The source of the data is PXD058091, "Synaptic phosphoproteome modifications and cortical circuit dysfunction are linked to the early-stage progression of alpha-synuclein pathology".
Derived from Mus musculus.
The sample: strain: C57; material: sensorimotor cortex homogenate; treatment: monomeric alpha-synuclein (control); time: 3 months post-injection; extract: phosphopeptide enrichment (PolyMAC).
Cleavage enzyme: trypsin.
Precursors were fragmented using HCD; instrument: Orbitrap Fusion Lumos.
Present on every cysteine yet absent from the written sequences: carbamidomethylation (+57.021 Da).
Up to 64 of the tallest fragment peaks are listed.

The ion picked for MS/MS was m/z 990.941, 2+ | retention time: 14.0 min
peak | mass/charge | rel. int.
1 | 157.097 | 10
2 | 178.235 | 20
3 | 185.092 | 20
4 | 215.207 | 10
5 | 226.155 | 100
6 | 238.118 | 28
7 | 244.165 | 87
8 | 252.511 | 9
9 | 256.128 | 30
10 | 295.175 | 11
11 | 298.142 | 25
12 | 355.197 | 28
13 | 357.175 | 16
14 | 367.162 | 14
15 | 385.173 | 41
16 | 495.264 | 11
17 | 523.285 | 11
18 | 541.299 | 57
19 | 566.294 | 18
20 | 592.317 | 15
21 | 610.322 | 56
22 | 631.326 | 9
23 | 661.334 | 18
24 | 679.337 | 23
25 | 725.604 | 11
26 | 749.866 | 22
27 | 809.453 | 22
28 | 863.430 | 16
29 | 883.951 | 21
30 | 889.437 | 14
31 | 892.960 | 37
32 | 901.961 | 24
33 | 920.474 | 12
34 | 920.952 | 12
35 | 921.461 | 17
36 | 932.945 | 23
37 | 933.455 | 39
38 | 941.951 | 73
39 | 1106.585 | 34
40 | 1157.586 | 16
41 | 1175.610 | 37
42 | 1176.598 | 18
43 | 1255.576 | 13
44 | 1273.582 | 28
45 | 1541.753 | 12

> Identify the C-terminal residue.
K, lysine.

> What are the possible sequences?
SPAEPKS[+79.9663]PAEAKS[+79.9663]PAEPK
Certainty: 98%
Also possible: none

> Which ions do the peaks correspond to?
a_2	157.097
b_2	185.092
y_2-H2O	226.155
b_3-H2O	238.118
y_2	244.165
b_3	256.128
internal PAE	298.142
y_3-H2O	355.197
a_4	357.175
b_4-H2O	367.162
b_4	385.173
y_5-H2O	523.285
y_5	541.299
b_6-H2O	592.317
b_6	610.322
b_7-H3PO4	679.337
y_14-H3PO4²⁺	749.866
y_8-H3PO4	809.453
precursor-H3PO4²⁺	941.951
y_11-H3PO4	1106.585
b_12-H3PO4	1175.610
b_12-H2O	1255.576
b_12	1273.582

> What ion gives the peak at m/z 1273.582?
The identity of the m/z 1273.582 peak is b_12: the first 12 residues (SPAEPKSPAEAK), charge 1+.

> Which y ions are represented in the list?
y2 and y5.

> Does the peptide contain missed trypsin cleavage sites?
2 left uncut: after K6 and K12.